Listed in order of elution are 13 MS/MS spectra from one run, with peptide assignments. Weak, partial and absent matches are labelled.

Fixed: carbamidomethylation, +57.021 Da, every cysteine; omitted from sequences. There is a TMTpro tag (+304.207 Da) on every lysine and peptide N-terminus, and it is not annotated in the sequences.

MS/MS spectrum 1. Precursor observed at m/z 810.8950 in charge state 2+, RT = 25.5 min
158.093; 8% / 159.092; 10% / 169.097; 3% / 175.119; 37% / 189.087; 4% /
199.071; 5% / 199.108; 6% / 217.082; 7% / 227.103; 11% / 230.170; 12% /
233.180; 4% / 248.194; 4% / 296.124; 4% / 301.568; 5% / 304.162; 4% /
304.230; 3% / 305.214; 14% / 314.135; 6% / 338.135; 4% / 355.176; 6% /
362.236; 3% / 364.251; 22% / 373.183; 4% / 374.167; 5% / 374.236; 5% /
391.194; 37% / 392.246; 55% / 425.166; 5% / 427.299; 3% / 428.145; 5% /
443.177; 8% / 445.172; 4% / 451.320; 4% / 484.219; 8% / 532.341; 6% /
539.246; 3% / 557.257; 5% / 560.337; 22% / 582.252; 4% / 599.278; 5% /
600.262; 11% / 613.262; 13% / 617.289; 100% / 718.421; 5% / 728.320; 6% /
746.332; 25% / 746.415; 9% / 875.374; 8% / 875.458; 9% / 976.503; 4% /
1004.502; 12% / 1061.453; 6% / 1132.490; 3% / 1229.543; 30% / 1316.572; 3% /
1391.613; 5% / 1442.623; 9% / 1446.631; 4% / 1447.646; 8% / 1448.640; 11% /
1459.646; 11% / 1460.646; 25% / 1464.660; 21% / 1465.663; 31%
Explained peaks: 175.119 y1 +R; 304.162 y2 +E; 391.194 y3 +S; 617.289 y5 +PE; 746.332 y6 +E; 875.374 y7 +E; 1061.453 y8 +W; 1132.490 y9 +A; 1229.543 y10 +P; 392.246 b1 +S; 560.337 b3 +PA; 746.415 b4 +W; 875.458 b5 +E; 1004.502 b6 +E; 158.093 y1-NH3; 373.183 y3-H2O; 374.167 y3-NH3; 599.278 y5-H2O; 600.262 y5-NH3; 728.320 y6-H2O; 364.251 a1; 532.341 a3; 718.421 a4; 976.503 a6; 169.097 internal-PA; 189.087 internal-ES-CO; 199.071 internal-ES-H2O; 199.108 internal-EP-CO; 217.082 internal-ES; 227.103 internal-EP; 296.124 internal-PES-H2O; 314.135 internal-PES; 355.176 internal-PAW; 443.177 internal-EPES; 445.172 internal-WEE; 484.219 internal-PAWE; 613.262 internal-PAWEE; 159.092 immonium W; 305.214 whole tag
First choice: SPAWEEPESER (99%)
Organism: Rattus norvegicus

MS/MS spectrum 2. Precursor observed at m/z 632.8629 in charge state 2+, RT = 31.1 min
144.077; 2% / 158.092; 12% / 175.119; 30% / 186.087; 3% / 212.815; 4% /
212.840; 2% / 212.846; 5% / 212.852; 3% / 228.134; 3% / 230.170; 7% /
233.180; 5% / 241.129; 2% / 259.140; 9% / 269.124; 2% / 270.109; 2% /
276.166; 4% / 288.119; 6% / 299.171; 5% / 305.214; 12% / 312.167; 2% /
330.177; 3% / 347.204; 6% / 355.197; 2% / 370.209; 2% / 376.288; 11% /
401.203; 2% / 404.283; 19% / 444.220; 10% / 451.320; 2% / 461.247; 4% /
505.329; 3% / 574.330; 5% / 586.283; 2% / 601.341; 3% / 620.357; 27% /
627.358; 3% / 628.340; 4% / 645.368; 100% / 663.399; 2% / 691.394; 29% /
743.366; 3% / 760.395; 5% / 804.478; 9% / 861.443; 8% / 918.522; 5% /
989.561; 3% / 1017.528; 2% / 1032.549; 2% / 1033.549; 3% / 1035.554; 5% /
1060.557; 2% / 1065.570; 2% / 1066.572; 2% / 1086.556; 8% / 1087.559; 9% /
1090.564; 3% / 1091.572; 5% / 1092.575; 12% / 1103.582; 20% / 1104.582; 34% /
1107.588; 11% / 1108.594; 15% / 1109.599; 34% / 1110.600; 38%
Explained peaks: 175.119 y1 +R; 276.166 y2 +T; 347.204 y3 +A; 461.247 y4 +N; 574.330 y5 +L; 645.368 y6 +A; 760.395 y7 +D; 861.443 y8 +T; 404.283 b1 +V; 505.329 b2 +T; 620.357 b3 +D; 691.394 b4 +A; 804.478 b5 +L; 918.522 b6 +N; 989.561 b7 +A; 158.092 y1-NH3; 259.140 y2-NH3; 330.177 y3-NH3; 444.220 y4-NH3; 627.358 y6-H2O; 628.340 y6-NH3; 743.366 y7-NH3; 376.288 a1; 663.399 a4; 186.087 internal-NA; 228.134 internal-LN; 270.109 internal-TDA-H2O; 288.119 internal-TDA; 299.171 internal-ALN; 370.209 internal-ALNA; 401.203 internal-TDAL; 305.214 whole tag
First choice: VTDALNATR (99%)
Organism: Rattus norvegicus

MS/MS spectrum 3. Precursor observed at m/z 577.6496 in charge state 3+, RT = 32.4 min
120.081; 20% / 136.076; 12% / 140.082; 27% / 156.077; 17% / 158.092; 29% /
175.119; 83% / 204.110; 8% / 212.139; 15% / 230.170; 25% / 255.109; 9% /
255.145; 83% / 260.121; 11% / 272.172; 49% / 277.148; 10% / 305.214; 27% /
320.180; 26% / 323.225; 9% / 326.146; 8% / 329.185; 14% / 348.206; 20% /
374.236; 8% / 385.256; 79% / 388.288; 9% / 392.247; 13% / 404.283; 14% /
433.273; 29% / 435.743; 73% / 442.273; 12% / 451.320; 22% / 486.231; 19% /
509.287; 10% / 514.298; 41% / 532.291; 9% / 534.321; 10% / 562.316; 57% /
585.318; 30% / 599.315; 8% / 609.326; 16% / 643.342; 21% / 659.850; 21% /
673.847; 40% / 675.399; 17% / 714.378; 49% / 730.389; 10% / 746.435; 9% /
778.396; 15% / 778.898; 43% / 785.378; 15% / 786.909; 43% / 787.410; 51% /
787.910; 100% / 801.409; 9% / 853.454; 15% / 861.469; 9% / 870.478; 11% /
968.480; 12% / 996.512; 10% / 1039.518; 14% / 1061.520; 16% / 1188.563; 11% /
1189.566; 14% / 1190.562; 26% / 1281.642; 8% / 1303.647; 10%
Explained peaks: 175.119 y1 +R; 272.172 y2 +P; 385.256 y3 +L; 514.298 y4 +E; 643.342 y5 +E; 714.378 y6 +A; 870.478 y7 +R; 435.743 y7++; 585.318 y10++ +LAD; 433.273 b1 +Q; 562.316 b2 +E; 675.399 b3 +L; 746.435 b4 +A; 861.469 b5 +D; 509.287 b6++ +R; 609.326 b8++ +AE; 673.847 b9++ +E; 730.389 b10++ +L; 158.092 y1-NH3; 255.145 y2-NH3; 853.454 y7-NH3; 968.480 y8-NH3; 1039.518 y9-NH3; 1281.642 y11-NH3; 534.321 a2; 486.231 internal-RAEE; 305.214 whole tag
First choice: QELADRAEELPR (99%)

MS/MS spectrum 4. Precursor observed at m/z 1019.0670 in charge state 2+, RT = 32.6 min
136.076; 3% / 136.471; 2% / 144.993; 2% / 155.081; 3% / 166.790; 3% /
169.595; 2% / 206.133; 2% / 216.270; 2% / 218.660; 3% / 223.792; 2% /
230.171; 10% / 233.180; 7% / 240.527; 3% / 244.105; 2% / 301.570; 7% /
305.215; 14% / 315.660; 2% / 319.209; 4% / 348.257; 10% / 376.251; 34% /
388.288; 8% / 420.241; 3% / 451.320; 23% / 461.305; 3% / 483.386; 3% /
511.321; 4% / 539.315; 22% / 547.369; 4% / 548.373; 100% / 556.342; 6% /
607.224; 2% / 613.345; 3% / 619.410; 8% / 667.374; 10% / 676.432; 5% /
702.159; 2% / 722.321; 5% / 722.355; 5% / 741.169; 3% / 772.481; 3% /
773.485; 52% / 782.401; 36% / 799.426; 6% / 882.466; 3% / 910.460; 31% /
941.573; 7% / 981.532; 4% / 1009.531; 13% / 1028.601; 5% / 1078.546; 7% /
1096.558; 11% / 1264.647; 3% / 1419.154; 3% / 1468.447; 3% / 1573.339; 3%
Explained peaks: 451.320 y1 +K; 548.373 y2 +P; 619.410 y3 +A; 676.432 y4 +G; 773.485 y5 +P; 941.573 y7 +PA; 1028.601 y8 +S; 376.251 b1 +A; 539.315 b2 +Y; 667.374 b3 +Q; 782.401 b4 +D; 910.460 b5 +Q; 1009.531 b6 +V; 1096.558 b7 +S; 1264.647 b9 +PA; 1078.546 b7-H2O; 348.257 a1; 511.321 a2; 882.466 a5; 981.532 a6; 155.081 internal-PG; 136.076 immonium Y; 305.215 whole tag
First choice: AYQDQVSPAPGAPK (99%)

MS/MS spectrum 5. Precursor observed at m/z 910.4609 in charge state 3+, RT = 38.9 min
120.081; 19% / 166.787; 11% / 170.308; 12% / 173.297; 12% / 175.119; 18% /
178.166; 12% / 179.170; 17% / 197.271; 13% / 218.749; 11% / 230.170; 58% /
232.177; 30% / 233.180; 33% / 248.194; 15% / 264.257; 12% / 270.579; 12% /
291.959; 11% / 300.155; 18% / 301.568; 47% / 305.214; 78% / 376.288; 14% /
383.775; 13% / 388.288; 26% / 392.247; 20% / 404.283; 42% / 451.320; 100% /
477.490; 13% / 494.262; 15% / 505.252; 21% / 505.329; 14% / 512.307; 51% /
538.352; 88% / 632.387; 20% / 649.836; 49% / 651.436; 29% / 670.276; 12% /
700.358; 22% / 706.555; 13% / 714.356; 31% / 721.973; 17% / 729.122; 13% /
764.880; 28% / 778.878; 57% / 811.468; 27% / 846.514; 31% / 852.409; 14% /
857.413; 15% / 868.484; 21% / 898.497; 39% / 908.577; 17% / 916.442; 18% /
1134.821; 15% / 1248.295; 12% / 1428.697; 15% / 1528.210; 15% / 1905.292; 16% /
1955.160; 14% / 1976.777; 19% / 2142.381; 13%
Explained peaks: 451.320 y1 +K; 538.352 y2 +S; 651.436 y3 +L; 811.468 y4 +C; 898.497 y5 +S; 908.577 b3 +GKN; 512.307 b4++ +D; 649.836 b6++ +CD; 714.356 b7++ +E; 778.878 b8++ +E; 852.409 b9++ +F; 916.442 b10++ +Q; 120.081 immonium F; 305.214 whole tag
First choice: GKNDCDEEFQSCLSK (99%)
Organism: Rattus norvegicus

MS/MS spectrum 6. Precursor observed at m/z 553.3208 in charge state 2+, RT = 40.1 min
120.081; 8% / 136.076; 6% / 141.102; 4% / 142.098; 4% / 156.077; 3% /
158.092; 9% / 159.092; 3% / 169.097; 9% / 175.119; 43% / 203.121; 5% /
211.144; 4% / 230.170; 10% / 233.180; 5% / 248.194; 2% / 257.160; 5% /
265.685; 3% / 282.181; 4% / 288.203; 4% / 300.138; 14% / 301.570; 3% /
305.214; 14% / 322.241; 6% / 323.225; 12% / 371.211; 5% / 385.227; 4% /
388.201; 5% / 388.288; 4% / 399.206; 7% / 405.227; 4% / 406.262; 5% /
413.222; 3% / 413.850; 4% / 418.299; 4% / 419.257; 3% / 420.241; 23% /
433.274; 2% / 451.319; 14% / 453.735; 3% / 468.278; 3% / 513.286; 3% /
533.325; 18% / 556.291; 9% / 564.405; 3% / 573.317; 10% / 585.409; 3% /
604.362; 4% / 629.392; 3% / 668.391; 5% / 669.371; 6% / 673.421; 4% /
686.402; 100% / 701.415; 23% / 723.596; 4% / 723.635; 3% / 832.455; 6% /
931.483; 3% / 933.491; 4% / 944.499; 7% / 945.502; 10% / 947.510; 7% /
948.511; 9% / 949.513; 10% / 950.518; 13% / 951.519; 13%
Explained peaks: 175.119 y1 +R; 405.227 y3 +MV; 573.317 y5 +PA; 686.402 y6 +L; 420.241 b1 +D; 533.325 b2 +L; 701.415 b4 +PA; 832.455 b5 +M; 158.092 y1-NH3; 257.160 y2-NH3; 388.201 y3-NH3; 556.291 y5-NH3; 669.371 y6-NH3; 673.421 a4; 141.102 internal-PA-CO; 169.097 internal-PA; 211.144 internal-LP; 282.181 internal-LPA; 300.138 internal-PAM; 399.206 internal-PAMV; 413.222 internal-LPAM; 305.214 whole tag
First choice: DLPAMVR (95%)

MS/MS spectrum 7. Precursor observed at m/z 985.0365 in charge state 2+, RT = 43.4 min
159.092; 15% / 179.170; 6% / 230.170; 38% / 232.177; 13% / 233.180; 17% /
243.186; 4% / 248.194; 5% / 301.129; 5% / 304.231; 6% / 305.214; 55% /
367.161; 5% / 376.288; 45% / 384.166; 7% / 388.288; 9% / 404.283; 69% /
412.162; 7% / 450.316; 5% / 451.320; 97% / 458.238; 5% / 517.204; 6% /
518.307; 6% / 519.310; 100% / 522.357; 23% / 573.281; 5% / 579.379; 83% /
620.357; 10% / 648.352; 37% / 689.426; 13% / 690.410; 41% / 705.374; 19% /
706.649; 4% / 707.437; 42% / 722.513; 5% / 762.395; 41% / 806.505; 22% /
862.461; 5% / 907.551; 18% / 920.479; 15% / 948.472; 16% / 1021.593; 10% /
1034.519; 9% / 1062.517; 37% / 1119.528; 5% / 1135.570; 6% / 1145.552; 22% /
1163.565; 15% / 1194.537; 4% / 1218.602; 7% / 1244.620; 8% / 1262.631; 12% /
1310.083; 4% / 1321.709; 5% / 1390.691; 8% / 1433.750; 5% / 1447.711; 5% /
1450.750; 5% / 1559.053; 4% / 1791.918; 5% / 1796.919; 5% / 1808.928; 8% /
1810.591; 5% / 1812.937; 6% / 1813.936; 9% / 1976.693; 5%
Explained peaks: 451.320 y1 +K; 522.357 y2 +A; 579.379 y3 +G; 707.437 y4 +Q; 806.505 y5 +V; 907.551 y6 +T; 1021.593 y7 +N; 1321.709 y10 +GGW; 1450.750 y11 +E; 404.283 b1 +V; 519.310 b2 +D; 648.352 b3 +E; 705.374 b4 +G; 762.395 b5 +G; 948.472 b6 +W; 1062.517 b7 +N; 1163.565 b8 +T; 1262.631 b9 +V; 1390.691 b10 +Q; 1447.711 b11 +G; 689.426 y4-H2O; 690.410 y4-NH3; 1145.552 b8-H2O; 1244.620 b9-H2O; 376.288 a1; 620.357 a3; 920.479 a6; 1034.519 a7; 1135.570 a8; 301.129 internal-WN; 159.092 immonium W; 305.214 whole tag
First choice: VDEGGWNTVQGAK (99%)

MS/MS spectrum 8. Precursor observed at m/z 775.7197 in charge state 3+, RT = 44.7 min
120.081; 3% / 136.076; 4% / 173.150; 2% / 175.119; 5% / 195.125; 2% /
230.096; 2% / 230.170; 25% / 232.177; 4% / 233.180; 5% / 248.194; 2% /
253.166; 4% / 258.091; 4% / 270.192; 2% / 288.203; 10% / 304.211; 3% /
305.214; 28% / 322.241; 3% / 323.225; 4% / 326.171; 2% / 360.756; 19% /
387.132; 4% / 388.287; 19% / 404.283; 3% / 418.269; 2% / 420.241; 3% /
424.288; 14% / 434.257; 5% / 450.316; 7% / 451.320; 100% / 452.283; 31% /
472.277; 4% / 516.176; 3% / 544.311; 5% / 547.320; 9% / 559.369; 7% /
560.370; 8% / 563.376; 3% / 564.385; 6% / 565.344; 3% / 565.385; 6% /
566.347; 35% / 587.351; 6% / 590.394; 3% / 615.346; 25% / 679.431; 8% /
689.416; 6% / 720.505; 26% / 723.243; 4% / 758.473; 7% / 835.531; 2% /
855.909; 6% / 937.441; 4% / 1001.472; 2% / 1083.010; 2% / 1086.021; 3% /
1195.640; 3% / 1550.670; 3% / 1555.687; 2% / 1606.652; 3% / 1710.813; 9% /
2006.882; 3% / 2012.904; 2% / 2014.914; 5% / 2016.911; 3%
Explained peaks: 451.320 y1 +K; 304.211 y2++ +R; 720.505 y3 +I; 360.756 y3++; 835.531 y4 +D; 418.269 y4++; 1195.640 y7 +CAE; 1710.813 y11; 855.909 y11++; 937.441 y12++ +Y; 452.283 b1 +F; 615.346 b2 +Y; 1001.472 b5 +PCE; 590.394 y2-NH3; 424.288 a1; 587.351 a2; 230.096 internal-PC-CO; 258.091 internal-PC; 270.192 internal-IR; 387.132 internal-PCE; 516.176 internal-PCEE; 120.081 immonium F; 136.076 immonium Y; 305.214 whole tag
First choice: FYPCEECAEDIRK (99%)
Organism: Rattus norvegicus

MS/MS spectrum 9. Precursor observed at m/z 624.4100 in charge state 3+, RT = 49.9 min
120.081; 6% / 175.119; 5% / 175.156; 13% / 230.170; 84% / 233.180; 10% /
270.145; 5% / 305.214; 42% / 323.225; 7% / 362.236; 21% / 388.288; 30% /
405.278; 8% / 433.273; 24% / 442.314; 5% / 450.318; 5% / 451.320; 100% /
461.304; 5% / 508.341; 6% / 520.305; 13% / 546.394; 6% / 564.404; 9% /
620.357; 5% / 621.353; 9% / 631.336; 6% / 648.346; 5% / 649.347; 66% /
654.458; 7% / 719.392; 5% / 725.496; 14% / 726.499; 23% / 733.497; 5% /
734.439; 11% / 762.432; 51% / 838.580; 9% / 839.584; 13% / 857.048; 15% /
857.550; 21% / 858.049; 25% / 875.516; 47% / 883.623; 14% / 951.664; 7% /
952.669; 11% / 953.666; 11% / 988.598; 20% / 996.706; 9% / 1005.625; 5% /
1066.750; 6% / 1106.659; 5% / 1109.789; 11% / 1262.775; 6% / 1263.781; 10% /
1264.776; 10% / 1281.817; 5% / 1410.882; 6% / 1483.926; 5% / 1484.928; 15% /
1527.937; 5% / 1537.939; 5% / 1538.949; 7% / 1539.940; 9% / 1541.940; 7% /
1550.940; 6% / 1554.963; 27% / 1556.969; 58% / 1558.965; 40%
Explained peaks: 451.320 y1 +K; 883.623 y2 +K; 442.314 y2++; 996.706 y3 +L; 1109.789 y4 +L; 362.236 b1 +G; 433.273 b2 +A; 520.305 b3 +S; 649.347 b4 +E; 762.432 b5 +I; 875.516 b6 +L; 988.598 b7 +L; 631.336 b4-H2O; 405.278 a2; 621.353 a4; 734.439 a5; 305.214 whole tag
First choice: GASEILLKK (50%); or GASEIILKK (50%)

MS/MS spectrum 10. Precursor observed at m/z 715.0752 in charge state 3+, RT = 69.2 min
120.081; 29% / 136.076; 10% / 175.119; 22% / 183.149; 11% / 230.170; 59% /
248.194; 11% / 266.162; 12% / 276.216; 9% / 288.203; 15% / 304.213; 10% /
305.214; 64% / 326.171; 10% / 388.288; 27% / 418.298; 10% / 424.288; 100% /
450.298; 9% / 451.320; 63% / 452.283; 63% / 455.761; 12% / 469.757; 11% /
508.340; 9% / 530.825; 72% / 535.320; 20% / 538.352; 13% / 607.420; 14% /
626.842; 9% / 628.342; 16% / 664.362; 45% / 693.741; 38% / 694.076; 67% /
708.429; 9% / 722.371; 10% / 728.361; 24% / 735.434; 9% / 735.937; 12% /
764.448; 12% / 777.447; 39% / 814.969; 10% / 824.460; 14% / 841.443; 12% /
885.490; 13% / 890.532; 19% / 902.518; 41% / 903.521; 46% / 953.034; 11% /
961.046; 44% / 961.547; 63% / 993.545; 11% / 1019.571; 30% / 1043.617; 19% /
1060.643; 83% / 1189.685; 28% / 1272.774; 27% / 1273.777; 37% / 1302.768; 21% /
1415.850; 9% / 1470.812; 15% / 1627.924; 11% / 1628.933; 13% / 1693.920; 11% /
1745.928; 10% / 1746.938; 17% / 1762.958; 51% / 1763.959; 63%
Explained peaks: 451.320 y1 +K; 607.420 y2 +R; 304.213 y2++; 1060.643 y6; 530.825 y6++; 1189.685 y7 +E; 1302.768 y8 +L; 1415.850 y9 +L; 708.429 y9++; 452.283 b1 +F; 728.361 b3 +M(+15.99)E; 841.443 b4 +L; 1043.617 y6-NH3; 1627.924 y11-CH4SO; 535.320 b2-CH4SO; 664.362 b3-CH4SO; 777.447 b4-CH4SO; 890.532 b5-CH4SO; 1019.571 b6-CH4SO; 424.288 a1; 693.741 precursor-CH4SO+++; 120.081 immonium F; 305.214 whole tag; 694.076 precursor-CH4SO+++ isotope; 1628.933 y11-CH4SO isotope
First choice: FM(+15.99)ELLEPLNERK (99%)
Organism: Rattus norvegicus

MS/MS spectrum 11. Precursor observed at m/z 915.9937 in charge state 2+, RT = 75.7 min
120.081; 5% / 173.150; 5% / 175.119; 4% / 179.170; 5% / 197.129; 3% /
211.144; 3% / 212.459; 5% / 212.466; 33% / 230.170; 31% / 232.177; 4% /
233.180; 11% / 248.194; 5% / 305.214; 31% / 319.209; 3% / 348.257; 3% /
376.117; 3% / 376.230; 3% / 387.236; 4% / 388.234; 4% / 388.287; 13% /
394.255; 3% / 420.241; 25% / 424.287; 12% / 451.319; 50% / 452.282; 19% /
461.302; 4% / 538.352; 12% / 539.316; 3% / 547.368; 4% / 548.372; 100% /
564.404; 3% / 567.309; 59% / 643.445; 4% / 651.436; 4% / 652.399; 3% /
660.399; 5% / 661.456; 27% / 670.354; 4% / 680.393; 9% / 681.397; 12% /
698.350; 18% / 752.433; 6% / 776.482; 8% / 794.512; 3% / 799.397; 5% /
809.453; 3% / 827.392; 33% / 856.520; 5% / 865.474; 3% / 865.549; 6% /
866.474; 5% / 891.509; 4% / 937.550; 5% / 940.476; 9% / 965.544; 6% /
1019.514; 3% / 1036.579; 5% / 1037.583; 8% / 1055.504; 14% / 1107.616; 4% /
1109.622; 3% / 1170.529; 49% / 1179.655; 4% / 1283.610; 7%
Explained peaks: 451.319 y1 +K; 548.372 y2 +P; 661.456 y3 +L; 776.482 y4 +D; 891.509 y5 +D; 452.282 b1 +F; 567.309 b2 +D; 698.350 b3 +M; 827.392 b4 +E; 940.476 b5 +L; 1055.504 b6 +D; 1170.529 b7 +D; 1283.610 b8 +L; 643.445 y3-H2O; 424.287 a1; 539.316 a2; 670.354 a3; 799.397 a4; 211.144 internal-LP; 376.117 internal-DME; 120.081 immonium F; 305.214 whole tag
First choice: FDMELDDLPK (99%)

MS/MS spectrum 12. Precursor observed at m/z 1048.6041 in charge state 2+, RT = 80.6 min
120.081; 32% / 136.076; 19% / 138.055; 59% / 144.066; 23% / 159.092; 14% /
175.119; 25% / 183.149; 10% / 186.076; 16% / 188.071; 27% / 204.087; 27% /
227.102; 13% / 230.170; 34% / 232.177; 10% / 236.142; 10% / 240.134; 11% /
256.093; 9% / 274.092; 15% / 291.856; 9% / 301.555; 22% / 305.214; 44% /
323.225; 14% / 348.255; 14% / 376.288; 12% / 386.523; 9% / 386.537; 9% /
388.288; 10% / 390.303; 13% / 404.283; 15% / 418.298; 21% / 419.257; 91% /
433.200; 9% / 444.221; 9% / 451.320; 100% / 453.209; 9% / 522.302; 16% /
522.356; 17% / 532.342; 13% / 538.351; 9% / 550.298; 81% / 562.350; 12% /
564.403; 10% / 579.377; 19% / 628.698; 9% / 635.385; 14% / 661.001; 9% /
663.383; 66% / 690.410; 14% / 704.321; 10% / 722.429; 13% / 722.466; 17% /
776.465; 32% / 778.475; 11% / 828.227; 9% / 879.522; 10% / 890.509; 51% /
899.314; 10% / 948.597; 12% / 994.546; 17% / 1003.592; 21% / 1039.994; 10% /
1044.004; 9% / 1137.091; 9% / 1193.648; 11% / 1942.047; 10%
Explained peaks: 451.320 y1 +K; 579.377 y2 +Q; 778.475 y4 +AQ; 879.522 y5 +T; 994.546 y6 +D; 419.257 b1 +N; 550.298 b2 +M; 663.383 b3 +L; 776.465 b4 +I; 890.509 b5 +N; 1003.592 b6 +I; 562.350 y2-NH3; 690.410 y3-NH3; 522.302 a2; 635.385 a3; 305.214 whole tag
First choice: NMLINIVDTAQQK (99%)

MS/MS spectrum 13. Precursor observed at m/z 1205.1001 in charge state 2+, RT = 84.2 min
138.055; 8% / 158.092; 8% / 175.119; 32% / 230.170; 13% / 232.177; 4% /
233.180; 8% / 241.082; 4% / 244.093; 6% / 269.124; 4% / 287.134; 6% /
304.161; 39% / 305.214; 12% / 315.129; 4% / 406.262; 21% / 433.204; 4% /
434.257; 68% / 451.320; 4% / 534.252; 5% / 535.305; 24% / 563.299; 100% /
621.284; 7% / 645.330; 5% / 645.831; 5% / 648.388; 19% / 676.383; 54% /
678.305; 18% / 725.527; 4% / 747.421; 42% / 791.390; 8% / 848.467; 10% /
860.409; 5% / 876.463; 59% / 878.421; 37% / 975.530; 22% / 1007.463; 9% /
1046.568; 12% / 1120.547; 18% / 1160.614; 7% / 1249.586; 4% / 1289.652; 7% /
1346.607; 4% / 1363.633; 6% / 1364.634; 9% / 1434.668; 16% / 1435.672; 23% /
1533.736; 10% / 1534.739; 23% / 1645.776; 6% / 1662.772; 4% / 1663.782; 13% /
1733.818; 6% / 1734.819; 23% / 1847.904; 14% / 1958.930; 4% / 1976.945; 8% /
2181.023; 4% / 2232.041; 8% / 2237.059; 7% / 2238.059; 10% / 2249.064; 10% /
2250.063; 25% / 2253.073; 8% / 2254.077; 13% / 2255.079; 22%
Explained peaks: 175.119 y1 +R; 304.161 y2 +E; 433.204 y3 +E; 534.252 y4 +T; 621.284 y5 +S; 678.305 y6 +G; 791.390 y7 +L; 878.421 y8 +S; 1007.463 y9 +E; 1120.547 y10 +I; 1249.586 y11 +E; 1363.633 y12 +N; 1434.668 y13 +A; 1533.736 y14 +V; 1662.772 y15 +E; 1733.818 y16 +A; 434.257 b1 +E; 563.299 b2 +E; 676.383 b3 +I; 747.421 b4 +A; 876.463 b5 +E; 975.530 b6 +V; 1046.568 b7 +A; 1160.614 b8 +N; 1289.652 b9 +E; 158.092 y1-NH3; 287.134 y2-NH3; 860.409 y8-H2O; 1346.607 y12-NH3; 1958.930 y18-NH3; 406.262 a1; 535.305 a2; 648.388 a3; 848.467 a5; 244.093 internal-NE; 315.129 internal-ANE; 305.214 whole tag; 1364.634 y12 isotope; 1435.672 y13 isotope
First choice: EEIAEVANEIESLGSTEER (99%)

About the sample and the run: Organism: Rattus norvegicus. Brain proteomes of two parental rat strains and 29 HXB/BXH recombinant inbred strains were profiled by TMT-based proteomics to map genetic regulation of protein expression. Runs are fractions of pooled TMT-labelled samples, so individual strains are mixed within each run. Sample conditions: material: whole brain. The proteins underwent trypsin digestion. Instrument = Orbitrap Fusion; fragmentation = HCD.